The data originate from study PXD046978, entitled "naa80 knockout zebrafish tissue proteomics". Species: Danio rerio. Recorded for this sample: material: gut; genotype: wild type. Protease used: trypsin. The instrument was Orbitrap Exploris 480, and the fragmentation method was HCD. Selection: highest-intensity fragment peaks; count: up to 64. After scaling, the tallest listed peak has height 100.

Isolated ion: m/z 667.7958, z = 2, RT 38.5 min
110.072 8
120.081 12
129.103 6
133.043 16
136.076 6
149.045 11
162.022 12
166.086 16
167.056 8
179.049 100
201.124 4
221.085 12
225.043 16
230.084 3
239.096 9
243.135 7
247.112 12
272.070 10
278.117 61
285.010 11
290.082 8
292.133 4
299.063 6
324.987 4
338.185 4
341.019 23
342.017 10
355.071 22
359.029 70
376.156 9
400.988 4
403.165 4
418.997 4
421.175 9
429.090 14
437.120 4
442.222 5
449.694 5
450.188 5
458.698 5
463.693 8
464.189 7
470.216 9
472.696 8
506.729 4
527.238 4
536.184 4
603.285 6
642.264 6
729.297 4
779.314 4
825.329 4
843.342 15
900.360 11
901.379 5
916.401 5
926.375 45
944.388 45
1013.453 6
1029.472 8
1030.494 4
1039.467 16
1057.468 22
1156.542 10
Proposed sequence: FNAHGDSNTIVC[+57.0215] (confidence 0.99)
Modifications: carbamidomethylation on C12 | Elemental formula: C55H83N17O20S | Calculated monoisotopic mass: 1333.5721 Da | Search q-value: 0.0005 | Protein's organism: Danio rerio | Cleavage: one end was not made by the enzyme | Stretches of unproven order: F1-H4
Fragment annotation: 110.072 (immonium H), 120.081 (immonium F), 133.043 (immonium C(cam)), 179.049 (y1+), 278.117 (y2+), 442.222 (a4+), 463.693 (b9-H2O++), 464.189 (b9-NH3++), 470.216 (b4+), 472.696 (b9++), 527.238 (b5+), 642.264 (b6+), 729.297 (b7+), 825.329 (b8-H2O+), 843.342 (b8+), 926.375 (b9-H2O+), 944.388 (b9+), 1029.472 (a10+), 1039.467 (b10-H2O+), 1057.468 (b10+), 1156.542 (b11+)